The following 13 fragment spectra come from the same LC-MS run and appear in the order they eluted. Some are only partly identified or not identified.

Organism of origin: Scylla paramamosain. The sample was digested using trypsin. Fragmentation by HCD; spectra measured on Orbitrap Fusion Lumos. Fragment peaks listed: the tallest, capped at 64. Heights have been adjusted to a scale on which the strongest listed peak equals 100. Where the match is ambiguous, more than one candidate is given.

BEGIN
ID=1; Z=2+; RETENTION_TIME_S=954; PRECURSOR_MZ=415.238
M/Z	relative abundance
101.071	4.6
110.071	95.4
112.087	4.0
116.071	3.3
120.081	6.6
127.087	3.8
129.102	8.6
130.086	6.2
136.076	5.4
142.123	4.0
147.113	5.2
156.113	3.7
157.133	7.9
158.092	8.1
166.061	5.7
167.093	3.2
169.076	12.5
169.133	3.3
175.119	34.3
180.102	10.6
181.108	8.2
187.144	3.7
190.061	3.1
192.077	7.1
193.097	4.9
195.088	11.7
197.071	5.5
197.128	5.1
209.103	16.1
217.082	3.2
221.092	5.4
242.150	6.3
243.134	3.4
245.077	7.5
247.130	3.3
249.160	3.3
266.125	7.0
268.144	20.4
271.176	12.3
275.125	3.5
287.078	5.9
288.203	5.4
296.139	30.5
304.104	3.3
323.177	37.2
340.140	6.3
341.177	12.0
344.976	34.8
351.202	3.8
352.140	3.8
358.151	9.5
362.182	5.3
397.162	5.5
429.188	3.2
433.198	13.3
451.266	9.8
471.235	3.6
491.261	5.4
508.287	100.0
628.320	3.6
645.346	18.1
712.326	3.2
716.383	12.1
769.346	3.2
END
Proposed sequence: IAHGYIR
Match confidence: confident
Other contenders: n/a
Modifications: none | Calculated monoisotopic mass: 828.4606 Da | Bonds covered: 6 of 6 | Order not fixed by the main ion series: none
Marked peaks: 175.119: y1+ +R, 288.203: y2+ +I, 451.266: y3+ +Y, 508.287: y4+ +G, 645.346: y5+ +H, 323.177: y5++, 716.383: y6+ +A, 158.092: y1-NH3+, 271.176: y2-NH3+, 491.261: y4-NH3+, 628.320: y5-NH3+, 157.133: a2+, 167.093: int(HG-CO), 181.108: int(AH-CO), 193.097: int(GY-CO), 195.088: int(HG), 209.103: int(AH), 221.092: int(GY), 266.125: int(AHG), 358.151: int(HGY), 429.188: int(AHGY), 471.235: int(HGYI), 110.071: immonium H, 112.087: immonium R-NH3, 136.076: immonium Y

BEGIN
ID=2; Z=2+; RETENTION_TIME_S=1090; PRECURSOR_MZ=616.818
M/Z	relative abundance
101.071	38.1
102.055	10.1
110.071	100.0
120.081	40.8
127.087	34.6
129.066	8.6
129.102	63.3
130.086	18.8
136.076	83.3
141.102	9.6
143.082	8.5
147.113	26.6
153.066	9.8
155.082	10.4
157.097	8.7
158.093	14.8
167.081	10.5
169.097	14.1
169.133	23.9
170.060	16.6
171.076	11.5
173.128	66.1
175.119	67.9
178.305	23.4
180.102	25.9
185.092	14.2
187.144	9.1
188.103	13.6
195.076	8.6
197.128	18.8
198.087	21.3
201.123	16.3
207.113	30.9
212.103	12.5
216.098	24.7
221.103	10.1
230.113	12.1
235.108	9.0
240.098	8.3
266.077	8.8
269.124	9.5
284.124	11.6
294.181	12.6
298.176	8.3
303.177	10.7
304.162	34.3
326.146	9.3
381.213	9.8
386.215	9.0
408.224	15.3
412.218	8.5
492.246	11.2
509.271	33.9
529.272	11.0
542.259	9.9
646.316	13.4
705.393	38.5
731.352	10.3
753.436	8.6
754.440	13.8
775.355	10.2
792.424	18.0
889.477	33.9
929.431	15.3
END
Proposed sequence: NTQPSPVTNFK
Match confidence: confident
Other contenders: n/a
Modifications: none | Calculated monoisotopic mass: 1231.6197 Da | Bonds covered: 8 of 10 | Order not fixed by the main ion series: N1-T2, P6-V7
Marked peaks: 147.113: y1+ +K, 294.181: y2+ +F, 408.224: y3+ +N, 509.271: y4+ +T, 705.393: y6+ +PV, 792.424: y7+ +S, 889.477: y8+ +P, 216.098: b2+ +NT, 129.102: y1-H2O+, 130.086: y1-NH3+, 492.246: y4-NH3+, 198.087: b2-H2O+, 326.146: b3-H2O+, 188.103: a2+, 298.176: int(PVT), 381.213: int(PSPV), 412.218: int(PVTN), 101.071: immonium Q, 120.081: immonium F

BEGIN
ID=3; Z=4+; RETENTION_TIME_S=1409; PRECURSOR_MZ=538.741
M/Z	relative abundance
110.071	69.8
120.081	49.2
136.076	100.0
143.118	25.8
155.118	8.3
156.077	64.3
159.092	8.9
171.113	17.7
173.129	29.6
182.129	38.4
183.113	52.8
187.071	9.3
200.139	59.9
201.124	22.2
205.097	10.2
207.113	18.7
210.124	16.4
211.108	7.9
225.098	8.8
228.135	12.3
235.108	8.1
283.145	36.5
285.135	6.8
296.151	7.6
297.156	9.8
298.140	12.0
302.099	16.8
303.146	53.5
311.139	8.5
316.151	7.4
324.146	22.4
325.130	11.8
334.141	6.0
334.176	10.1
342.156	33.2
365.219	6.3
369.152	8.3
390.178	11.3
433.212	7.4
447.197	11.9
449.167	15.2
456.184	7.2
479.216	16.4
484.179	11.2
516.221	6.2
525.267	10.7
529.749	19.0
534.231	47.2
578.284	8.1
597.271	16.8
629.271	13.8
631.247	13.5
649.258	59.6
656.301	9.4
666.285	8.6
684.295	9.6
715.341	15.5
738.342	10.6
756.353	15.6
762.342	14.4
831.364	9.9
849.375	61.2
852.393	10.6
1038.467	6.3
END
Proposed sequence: VAYFGEDIGM(ox)NSHHVHWH
Match confidence: confident
Other contenders: n/a
Modifications: oxidation on M10 | Calculated monoisotopic mass: 2150.9381 Da | Bonds covered: 8 of 17 | Order not fixed by the main ion series: V1-A2, F4-I8, G9-H13
Marked peaks: 156.077: y1+ +H, 342.156: y2+ +W, 479.216: y3+ +H, 578.284: y4+ +V, 715.341: y5+ +H, 629.271: y10++, 171.113: b2+ +VA, 334.176: b3+ +Y, 324.146: y2-H2O+, 597.271: y10-CH4SO++, 143.118: a2+, 302.099: int(GED), 334.141: int(FGE), 449.167: int(FGED), 110.071: immonium H, 120.081: immonium F, 136.076: immonium Y, 159.092: immonium W

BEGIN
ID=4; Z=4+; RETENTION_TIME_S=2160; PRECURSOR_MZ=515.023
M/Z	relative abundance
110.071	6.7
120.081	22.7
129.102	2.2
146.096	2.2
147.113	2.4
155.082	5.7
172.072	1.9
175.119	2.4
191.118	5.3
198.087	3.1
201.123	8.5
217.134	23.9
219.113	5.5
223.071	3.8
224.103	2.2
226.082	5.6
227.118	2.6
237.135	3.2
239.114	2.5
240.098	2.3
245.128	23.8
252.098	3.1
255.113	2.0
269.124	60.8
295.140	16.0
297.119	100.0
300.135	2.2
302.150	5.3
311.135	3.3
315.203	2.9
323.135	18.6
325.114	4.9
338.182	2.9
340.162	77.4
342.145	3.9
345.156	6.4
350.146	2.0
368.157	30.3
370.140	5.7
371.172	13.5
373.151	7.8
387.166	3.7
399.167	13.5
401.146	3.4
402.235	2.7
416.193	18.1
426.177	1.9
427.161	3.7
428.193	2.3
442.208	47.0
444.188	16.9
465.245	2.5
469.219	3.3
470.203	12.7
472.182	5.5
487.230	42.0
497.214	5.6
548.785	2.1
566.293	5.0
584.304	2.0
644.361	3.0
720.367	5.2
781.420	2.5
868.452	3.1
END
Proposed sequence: DIVHTPGVAADLSHIESPAK
Match confidence: probable
Other contenders: n/a
Modifications: none | Calculated monoisotopic mass: 2056.0589 Da | Bonds covered: 11 of 19 | Order not fixed by the main ion series: D1-H4, P6-G7, V8-A9, D11-L12, I15-E16, P18-A19
Marked peaks: 147.113: y1+ +K, 315.203: y3+ +PA, 402.235: y4+ +S, 644.361: y6+ +IE, 781.420: y7+ +H, 868.452: y8+ +S, 548.785: y10++ +DL, 584.304: y11++ +A, 465.245: b4+, 566.293: b5+ +T, 720.367: b7+ +PG, 129.102: y1-H2O+, 201.123: a2+, 110.071: immonium H

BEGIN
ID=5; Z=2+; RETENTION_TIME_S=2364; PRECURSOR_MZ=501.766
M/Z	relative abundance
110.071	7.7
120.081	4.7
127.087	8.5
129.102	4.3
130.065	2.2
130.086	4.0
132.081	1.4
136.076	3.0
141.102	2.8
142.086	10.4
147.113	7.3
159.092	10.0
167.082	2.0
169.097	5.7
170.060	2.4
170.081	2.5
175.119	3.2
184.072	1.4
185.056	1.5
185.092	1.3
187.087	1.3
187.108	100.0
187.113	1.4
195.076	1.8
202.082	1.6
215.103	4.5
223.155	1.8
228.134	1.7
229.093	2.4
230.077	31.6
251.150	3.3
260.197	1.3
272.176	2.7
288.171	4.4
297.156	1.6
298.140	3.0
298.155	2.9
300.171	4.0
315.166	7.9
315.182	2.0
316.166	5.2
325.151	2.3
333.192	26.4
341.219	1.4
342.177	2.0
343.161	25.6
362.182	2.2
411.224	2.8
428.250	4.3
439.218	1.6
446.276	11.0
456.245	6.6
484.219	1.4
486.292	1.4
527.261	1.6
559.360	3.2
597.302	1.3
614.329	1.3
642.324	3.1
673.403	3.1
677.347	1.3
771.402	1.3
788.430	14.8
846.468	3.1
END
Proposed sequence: DVN(deam)NILWK
Match confidence: probable
Other contenders: DVNN(deam)ILWK - unlikely
Positional isomers that this scan does not fully resolve.
Modifications: deamidation on N3 | Calculated monoisotopic mass: 1001.5182 Da | Bonds covered: 6 of 7 | Order not fixed by the main ion series: D1-V2
Marked peaks (top candidate): 147.113: y1+ +K, 333.192: y2+ +W, 446.276: y3+ +L, 559.360: y4+ +I, 673.403: y5+ +N, 788.430: y6+ +N(deam), 215.103: b2+ +DV, 129.102: y1-H2O+, 130.086: y1-NH3+, 315.182: y2-H2O+, 316.166: y2-NH3+, 771.402: y6-NH3+, 187.108: a2+, 202.082: int(N(deam)N-CO), 228.134: int(NI), 230.077: int(N(deam)N), 272.176: int(LW-CO), 300.171: int(LW), 341.219: int(NIL), 343.161: int(N(deam)NI), 456.245: int(N(deam)NIL), 159.092: immonium W

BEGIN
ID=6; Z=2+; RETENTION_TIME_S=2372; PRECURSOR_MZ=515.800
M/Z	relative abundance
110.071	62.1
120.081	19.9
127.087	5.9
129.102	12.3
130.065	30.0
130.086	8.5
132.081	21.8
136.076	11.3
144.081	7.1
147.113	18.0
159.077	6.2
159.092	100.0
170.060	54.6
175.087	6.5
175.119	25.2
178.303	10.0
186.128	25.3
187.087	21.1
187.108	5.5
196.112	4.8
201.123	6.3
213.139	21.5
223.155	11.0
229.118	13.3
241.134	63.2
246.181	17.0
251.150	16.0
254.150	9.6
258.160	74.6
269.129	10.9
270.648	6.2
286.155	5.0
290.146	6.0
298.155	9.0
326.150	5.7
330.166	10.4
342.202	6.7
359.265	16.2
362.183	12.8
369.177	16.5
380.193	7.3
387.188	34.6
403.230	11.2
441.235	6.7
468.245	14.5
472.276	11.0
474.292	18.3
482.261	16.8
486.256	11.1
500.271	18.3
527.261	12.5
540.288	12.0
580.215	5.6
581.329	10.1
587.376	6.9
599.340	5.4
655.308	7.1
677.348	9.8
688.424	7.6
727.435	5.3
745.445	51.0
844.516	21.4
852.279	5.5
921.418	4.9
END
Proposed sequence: WVGTIDLVK
Match confidence: confident
Other contenders: n/a
Modifications: none | Calculated monoisotopic mass: 1029.5859 Da | Bonds covered: 8 of 8 | Order not fixed by the main ion series: none
Marked peaks: 147.113: y1+ +K, 246.181: y2+ +V, 359.265: y3+ +L, 474.292: y4+ +D, 587.376: y5+ +I, 688.424: y6+ +T, 745.445: y7+ +G, 844.516: y8+ +V, 286.155: b2+ +WV, 129.102: y1-H2O+, 130.086: y1-NH3+, 727.435: y7-H2O+, 258.160: a2+, 330.166: int(TID), 342.202: int(IDL), 387.188: int(GTID), 159.092: immonium W

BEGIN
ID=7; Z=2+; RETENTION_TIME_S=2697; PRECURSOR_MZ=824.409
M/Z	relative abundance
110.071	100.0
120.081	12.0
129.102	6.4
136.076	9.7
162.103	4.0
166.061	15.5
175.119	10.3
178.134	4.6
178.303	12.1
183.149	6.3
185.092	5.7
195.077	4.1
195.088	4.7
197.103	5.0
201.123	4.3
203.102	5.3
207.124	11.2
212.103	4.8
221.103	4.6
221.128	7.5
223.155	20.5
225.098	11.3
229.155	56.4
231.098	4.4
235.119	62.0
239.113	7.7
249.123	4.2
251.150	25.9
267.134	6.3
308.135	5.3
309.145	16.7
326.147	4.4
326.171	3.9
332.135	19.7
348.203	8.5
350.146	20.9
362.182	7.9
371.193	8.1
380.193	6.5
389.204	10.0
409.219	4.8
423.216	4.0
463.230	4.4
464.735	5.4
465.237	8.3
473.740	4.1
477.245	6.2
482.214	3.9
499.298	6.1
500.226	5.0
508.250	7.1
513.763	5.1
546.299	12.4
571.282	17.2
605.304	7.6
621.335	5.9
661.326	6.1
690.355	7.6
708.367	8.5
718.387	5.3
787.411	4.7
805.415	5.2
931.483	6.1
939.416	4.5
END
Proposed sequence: DPHLEQLSHTFNPL
Match confidence: unlikely
Other contenders: n/a
Marked peaks: 229.155: y2+ +PL, 350.146: b3+ +DPH, 463.230: b4+ +L, 326.171: y3-NH3+, 195.077: b2-H2O+, 332.135: b3-H2O+, 185.092: a2+, 308.135: int(SHT-H2O), 326.147: int(SHT), 348.203: int(PHL), 362.182: int(HLE-H2O), 371.193: int(LEQ), 380.193: int(HLE), 477.245: int(PHLE), 500.226: int(HTFN), 508.250: int(HLEQ), 605.304: int(PHLEQ), 718.387: int(PHLEQL), 110.071: immonium H, 120.081: immonium F

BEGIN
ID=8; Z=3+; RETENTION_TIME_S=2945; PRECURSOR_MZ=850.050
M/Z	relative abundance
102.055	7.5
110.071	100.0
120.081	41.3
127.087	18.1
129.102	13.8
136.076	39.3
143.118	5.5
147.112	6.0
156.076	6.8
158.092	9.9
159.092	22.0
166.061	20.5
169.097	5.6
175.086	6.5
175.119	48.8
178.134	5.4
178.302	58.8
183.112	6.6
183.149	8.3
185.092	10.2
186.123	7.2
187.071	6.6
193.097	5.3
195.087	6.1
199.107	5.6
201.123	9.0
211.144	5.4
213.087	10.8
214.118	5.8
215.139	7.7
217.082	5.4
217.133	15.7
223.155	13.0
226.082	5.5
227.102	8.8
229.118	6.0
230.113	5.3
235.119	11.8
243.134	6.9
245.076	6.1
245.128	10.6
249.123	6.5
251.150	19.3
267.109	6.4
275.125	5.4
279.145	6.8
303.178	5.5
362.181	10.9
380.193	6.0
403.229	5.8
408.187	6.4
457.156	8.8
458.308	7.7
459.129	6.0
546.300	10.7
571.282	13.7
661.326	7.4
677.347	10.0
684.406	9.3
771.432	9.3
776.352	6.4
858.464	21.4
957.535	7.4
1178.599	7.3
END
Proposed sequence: YGEDAGDSPLPDEDEVSSPEIGLR isolated at M+1
Match confidence: probable
Other contenders: n/a
Modifications: none | Calculated monoisotopic mass: 2546.1296 Da | Bonds covered: 7 of 23 | Order not fixed by the main ion series: Y1-G2, E3-E15, P19-E20, I21-L23
Marked peaks: 175.119: y1+ +R, 458.308: y4+ +IGL, 684.406: y6+ +PE, 771.432: y7+ +S, 858.464: y8+ +S, 957.535: y9+ +V, 776.352: y22+++, 158.092: y1-NH3+, 193.097: a2+, 102.055: immonium E, 136.076: immonium Y

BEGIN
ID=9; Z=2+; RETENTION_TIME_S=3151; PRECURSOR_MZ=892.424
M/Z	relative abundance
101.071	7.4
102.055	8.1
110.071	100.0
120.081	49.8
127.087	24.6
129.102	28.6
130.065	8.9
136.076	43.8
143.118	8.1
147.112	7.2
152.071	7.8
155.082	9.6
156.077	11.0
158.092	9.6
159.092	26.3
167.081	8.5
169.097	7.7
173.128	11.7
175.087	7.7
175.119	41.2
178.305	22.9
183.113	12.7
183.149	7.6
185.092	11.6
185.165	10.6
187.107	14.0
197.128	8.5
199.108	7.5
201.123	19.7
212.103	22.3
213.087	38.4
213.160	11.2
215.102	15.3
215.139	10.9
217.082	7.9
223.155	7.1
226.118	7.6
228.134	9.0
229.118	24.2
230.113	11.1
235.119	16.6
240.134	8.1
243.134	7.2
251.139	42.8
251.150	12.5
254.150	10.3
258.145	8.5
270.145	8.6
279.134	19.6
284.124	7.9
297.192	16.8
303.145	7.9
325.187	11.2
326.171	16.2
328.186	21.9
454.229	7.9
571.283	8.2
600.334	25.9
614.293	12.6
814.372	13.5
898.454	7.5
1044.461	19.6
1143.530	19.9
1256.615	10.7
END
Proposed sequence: VDTPDIVTEAEYREF
Match confidence: probable
Other contenders: n/a
Modifications: none | Calculated monoisotopic mass: 1782.8312 Da | Bonds covered: 6 of 14 | Order not fixed by the main ion series: V1-D2, T3-D5, T8-E9, A10-E11, Y12-F15
Marked peaks: 614.293: y4+, 814.372: y6+ +AE, 1044.461: y8+ +TE, 1143.530: y9+ +V, 1256.615: y10+ +I, 215.102: b2+ +VD, 187.107: a2+, 102.055: immonium E, 120.081: immonium F, 136.076: immonium Y

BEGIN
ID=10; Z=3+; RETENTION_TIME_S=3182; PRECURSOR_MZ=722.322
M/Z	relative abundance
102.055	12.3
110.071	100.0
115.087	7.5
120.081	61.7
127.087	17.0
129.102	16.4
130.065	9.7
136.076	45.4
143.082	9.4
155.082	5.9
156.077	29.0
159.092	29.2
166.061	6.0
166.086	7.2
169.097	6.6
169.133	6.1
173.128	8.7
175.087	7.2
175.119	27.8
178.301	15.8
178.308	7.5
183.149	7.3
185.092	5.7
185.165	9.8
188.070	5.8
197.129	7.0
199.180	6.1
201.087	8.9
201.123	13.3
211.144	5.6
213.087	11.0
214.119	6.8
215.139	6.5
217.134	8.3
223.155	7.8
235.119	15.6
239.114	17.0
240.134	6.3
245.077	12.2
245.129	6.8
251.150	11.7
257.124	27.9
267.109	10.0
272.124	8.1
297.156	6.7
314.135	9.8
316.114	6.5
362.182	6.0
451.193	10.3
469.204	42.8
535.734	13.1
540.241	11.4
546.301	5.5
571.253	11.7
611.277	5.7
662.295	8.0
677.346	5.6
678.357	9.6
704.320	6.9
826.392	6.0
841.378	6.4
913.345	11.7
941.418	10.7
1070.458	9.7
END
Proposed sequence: AAFK(carb)M(ox)AFDEAAAAAEAAPDTH
Match confidence: possible
Other contenders: (carb)-AAFKM(ox)AFDEAAAAAEAAPDTH - unlikely
Positional isomers that this scan does not fully resolve.
Marked peaks (top candidate): 156.077: y1+ +H, 257.124: y2+ +T, 469.204: y4+ +PD, 540.241: y5+ +A, 611.277: y6+ +A, 143.082: b2+ +AA, 826.392: b7+, 941.418: b8+ +D, 1070.458: b9+ +E, 535.734: b9++, 571.253: b10++ +A, 239.114: y2-H2O+, 451.193: y4-H2O+, 662.295: b6-NH3+, 704.320: b14-H2O++, 115.087: a2+, 169.097: int(AP), 185.092: int(PD-CO), 201.087: int(EA), 213.087: int(PD), 214.119: int(AAA), 240.134: int(AAP), 245.077: int(DE), 272.124: int(EAA), 314.135: int(PDT), 316.114: int(DEA), 102.055: immonium E, 110.071: immonium H, 120.081: immonium F

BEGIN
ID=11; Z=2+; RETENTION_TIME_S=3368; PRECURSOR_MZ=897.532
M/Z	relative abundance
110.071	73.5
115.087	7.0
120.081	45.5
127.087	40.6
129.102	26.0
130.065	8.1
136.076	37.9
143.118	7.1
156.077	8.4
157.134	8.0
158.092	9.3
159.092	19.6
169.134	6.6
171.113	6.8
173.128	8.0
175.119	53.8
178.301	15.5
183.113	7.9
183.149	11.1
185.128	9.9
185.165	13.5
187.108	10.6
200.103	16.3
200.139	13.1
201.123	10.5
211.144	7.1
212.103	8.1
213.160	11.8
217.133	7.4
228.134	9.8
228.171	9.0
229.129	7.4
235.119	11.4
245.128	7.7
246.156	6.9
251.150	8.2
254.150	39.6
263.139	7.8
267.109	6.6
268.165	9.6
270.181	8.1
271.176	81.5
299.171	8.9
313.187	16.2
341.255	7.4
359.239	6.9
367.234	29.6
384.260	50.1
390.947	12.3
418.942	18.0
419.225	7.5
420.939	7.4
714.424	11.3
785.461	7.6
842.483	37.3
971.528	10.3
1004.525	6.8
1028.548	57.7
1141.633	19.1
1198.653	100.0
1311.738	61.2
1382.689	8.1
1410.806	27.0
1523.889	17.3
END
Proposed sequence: VK(carb)LVIGLGEGAGANILAR
Match confidence: possible
Other contenders: (carb)-VKLVIGLGEGAGANILAR - unlikely
Positional isomers that this scan does not fully resolve.
Marked peaks (top candidate): 175.119: y1+ +R, 246.156: y2+ +A, 359.239: y3+ +L, 714.424: y7+, 785.461: y8+ +A, 842.483: y9+ +G, 971.528: y10+ +E, 1028.548: y11+ +G, 1141.633: y12+ +L, 1198.653: y13+ +G, 1311.738: y14+ +I, 1410.806: y15+ +V, 1523.889: y16+ +L, 271.176: b2+ +VK(carb), 384.260: b3+ +L, 158.092: y1-NH3+, 229.129: y2-NH3+, 254.150: b2-NH3+, 367.234: b3-NH3+, 143.118: int(IG-CO), 157.134: int(LA-CO), 171.113: int(IG), 185.128: int(LA), 185.165: int(LV-CO), 200.103: int(AGA), 200.139: int(NI-CO), 213.160: int(LV), 228.134: int(NI), 270.181: int(VIG), 299.171: int(ANI)

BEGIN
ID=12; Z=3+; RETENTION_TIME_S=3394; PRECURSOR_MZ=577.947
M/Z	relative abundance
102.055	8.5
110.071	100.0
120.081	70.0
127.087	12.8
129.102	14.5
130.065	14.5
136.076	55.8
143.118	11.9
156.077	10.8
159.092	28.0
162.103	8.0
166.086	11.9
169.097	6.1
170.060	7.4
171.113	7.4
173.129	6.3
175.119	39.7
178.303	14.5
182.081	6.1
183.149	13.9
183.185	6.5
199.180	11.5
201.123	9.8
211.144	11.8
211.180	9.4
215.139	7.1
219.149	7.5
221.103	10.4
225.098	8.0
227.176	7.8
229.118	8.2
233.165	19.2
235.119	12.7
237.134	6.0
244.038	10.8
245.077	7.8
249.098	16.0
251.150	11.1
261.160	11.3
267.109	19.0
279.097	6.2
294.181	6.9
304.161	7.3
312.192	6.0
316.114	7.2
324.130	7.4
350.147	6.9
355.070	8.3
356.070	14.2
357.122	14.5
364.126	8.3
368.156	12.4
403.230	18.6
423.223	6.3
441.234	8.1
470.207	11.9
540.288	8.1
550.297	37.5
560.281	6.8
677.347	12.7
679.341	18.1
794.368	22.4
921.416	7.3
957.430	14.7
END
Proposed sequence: IFVEDAVYDEFVER isolated at M+1
Match confidence: confident
Other contenders: n/a
Modifications: none | Calculated monoisotopic mass: 1729.8199 Da | Bonds covered: 8 of 13 | Order not fixed by the main ion series: I1-F2, V3-V7
Marked peaks: 175.119: y1+ +R, 304.161: y2+ +E, 403.230: y3+ +V, 550.297: y4+ +F, 679.341: y5+ +E, 794.368: y6+ +D, 957.430: y7+ +Y, 261.160: b2+ +IF, 233.165: a2+, 316.114: int(EDA), 102.055: immonium E, 120.081: immonium F, 136.076: immonium Y

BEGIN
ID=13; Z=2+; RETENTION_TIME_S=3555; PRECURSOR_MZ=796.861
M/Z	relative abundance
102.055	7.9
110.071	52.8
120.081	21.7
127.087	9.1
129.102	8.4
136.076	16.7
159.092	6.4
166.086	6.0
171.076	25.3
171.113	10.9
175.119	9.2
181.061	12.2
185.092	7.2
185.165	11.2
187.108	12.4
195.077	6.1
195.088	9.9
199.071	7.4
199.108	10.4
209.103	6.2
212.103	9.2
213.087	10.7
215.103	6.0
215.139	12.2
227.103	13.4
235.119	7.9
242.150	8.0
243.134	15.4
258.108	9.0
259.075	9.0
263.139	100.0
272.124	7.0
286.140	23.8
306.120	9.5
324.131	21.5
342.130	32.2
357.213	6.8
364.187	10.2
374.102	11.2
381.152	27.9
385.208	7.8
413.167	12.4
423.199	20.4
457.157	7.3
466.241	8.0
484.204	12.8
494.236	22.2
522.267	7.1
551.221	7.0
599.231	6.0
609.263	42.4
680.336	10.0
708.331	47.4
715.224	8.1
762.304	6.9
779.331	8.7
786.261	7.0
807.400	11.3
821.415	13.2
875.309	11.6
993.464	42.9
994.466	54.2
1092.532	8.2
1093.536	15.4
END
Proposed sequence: EM(ox)DPEDAALLQTPF
Match confidence: likely
Other contenders: n/a
Marked peaks: 166.086: y1+ +F, 263.139: y2+ +P, 364.187: y3+ +T, 875.309: b8+, 213.087: b2-CH4SO+, 259.075: b2-H2O+, 374.102: b3-H2O+, 715.224: b6-H2O+, 786.261: b7-H2O+, 102.055: a1+, 120.081: immonium F